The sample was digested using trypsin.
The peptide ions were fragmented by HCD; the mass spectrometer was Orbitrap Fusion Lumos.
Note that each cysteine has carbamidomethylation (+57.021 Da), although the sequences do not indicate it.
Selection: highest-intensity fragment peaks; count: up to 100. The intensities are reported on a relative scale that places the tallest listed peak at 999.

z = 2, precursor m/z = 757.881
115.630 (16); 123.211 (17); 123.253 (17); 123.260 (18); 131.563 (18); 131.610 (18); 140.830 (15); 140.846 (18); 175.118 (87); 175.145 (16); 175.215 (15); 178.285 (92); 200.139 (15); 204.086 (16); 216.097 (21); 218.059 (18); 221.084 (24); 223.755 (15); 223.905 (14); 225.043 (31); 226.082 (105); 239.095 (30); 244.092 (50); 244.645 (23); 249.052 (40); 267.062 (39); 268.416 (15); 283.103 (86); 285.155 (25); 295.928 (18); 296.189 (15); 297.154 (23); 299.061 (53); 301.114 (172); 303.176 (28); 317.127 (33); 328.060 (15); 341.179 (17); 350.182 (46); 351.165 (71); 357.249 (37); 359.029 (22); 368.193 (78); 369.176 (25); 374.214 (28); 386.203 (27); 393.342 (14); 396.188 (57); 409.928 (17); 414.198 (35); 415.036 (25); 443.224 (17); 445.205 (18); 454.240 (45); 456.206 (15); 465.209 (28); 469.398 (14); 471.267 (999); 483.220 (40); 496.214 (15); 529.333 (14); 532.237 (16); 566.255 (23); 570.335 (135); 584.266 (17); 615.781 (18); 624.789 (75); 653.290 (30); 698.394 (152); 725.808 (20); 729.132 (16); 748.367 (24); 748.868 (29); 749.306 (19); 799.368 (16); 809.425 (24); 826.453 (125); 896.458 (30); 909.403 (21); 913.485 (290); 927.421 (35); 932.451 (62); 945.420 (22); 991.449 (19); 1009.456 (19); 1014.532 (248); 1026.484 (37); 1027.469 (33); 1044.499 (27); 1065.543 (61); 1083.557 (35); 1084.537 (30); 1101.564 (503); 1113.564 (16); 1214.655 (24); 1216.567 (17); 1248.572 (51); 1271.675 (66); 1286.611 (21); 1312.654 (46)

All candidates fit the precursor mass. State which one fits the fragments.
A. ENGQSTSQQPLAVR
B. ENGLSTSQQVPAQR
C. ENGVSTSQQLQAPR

Answer: B

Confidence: 0.99
Peak assignments: 471.267 = y4, 1101.564 = y10, 913.485 = y8, 1014.532 = y9, 301.114 = b3, 698.394 = y6, 570.335 = y5, 826.453 = y7, 226.082 = b2-H2O, 175.118 = y1, 283.103 = b3-H2O, 1271.675 = y12, 396.188 = b4-H2O, 244.092 = b2, 454.240 = y4-NH3, 483.220 = b5-H2O, 1026.484 = b10-H2O, 927.421 = b9-H2O, 414.198 = b4, 1083.557 = y10-H2O, 1027.469 = b10-NH3, 1084.537 = y10-NH3, 896.458 = y8-NH3, 374.214 = y3, 303.176 = y2, 386.203 = a4, 1044.499 = b10, 285.155 = NGL internal, 809.425 = y7-NH3, 1214.655 = y11, 297.154 = PAQ internal, 945.420 = b9, 216.097 = a2, 445.205 = TSQQ internal, 584.266 = b6-H2O, 443.224 = SQQV internal